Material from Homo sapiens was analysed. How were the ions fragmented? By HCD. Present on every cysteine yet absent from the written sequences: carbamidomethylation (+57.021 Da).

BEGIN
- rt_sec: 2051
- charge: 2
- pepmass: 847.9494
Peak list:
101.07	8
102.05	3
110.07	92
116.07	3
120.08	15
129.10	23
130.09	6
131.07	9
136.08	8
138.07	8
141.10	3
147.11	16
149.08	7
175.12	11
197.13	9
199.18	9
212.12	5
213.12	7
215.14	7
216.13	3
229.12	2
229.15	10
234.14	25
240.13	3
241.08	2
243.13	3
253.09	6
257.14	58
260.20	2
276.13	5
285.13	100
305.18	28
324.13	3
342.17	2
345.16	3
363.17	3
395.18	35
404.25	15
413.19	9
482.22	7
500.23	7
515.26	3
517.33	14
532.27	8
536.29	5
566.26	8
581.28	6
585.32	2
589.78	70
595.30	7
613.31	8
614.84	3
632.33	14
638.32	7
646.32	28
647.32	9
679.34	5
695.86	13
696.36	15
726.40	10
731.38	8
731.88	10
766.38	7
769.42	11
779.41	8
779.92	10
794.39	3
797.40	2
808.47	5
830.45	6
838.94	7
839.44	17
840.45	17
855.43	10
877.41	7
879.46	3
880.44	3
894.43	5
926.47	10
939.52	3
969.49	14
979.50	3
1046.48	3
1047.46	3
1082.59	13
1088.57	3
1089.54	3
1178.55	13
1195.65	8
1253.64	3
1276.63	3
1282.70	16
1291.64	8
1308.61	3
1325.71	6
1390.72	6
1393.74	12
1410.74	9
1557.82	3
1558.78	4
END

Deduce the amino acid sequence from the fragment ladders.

The neutral mass calculated from the precursor m/z 847.9494 and charge 2+ is 1693.884 Da.

y ions in order from the C-terminus, measured from water plus a proton (19.018):
y1 147.11: +128.09 = K
y2 234.14: +87.03 = S
y3 305.18: +71.04 = A
y4 404.25: +99.07 = V
y5 517.33: +113.08 = L/I
y7 769.42: +252.09 = perhaps D + H (order unknown)
y8 840.45: +71.03 = A
y9 969.49: +129.04 = E
y10 1082.59: +113.10 = L/I
y12 1282.70: +200.11 = perhaps L/I + S, or T + V (order unknown)
y13 1410.74: +128.04 = Q
y14 1557.82: +147.08 = F
From the last y ion up to MH+: 137.07 = H

b series from the N-terminal end, starting value H+ (1.007):
b2 285.13: +284.12 = perhaps F + H (order unknown)
b3 413.19: +128.06 = Q
b4 500.23: +87.04 = S
b5 613.31: +113.08 = L/I
b6 726.40: +113.09 = L/I
b7 855.43: +129.03 = E
b8 926.47: +71.04 = A
b10 1178.55: +252.08 = perhaps D + H (order unknown)
b11 1291.64: +113.09 = L/I
b12 1390.72: +99.08 = V
From: last b ion; to: whole peptide (MH+ - H2O); difference: 286.16 = a gap that this step does not resolve

What the steps support is HFQSLLEA[252.08 Da]LVASK; they leave the rest open. I and L are not distinguished.

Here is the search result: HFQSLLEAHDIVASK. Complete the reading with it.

- HD: calculated 252.086, observed 252.08
The whole peptide comes to 1693.879 Da, against 1693.884 measured.

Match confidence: very high, 99%
Annotation: 101.07 = imm(Q); 102.05 = imm(E); 110.07 = imm(H); 120.08 = imm(F); 129.10 = y1-H2O; 130.09 = y1-NH3; 147.11 = y1; 215.14 = int(LE-CO); 216.13 = y2-H2O; 229.12 = int(DI); 234.14 = y2; 243.13 = int(LE); 253.09 = int(HD); 257.14 = a2; 276.13 = int(FQ); 285.13 = b2; 305.18 = y3; 324.13 = int(AHD); 345.16 = int(FQS-H2O); 363.17 = int(FQS); 395.18 = b3-H2O; 404.25 = y4; 413.19 = b3; 482.22 = b4-H2O; 500.23 = b4; 517.33 = y5; 532.27 = b9^2+; 589.78 = b10^2+; 595.30 = b5-H2O; 613.31 = b5; 646.32 = b11^2+; 695.86 = b12^2+; 696.36 = b12^2+ M+1; 726.40 = b6; 731.38 = b13^2+; 731.88 = b13^2+ M+1; 766.38 = b14-NH3^2+; 769.42 = y7; 779.41 = y14^2+; 779.92 = y14^2+ M+1; 838.94 = p-H2O^2+; 839.44 = p-NH3^2+; 840.45 = y8; 855.43 = b7; 926.47 = b8; 969.49 = y9; 1082.59 = y10; 1178.55 = b10; 1195.65 = y11; 1282.70 = y12; 1291.64 = b11; 1390.72 = b12; 1393.74 = y13-NH3; 1410.74 = y13; 1557.82 = y14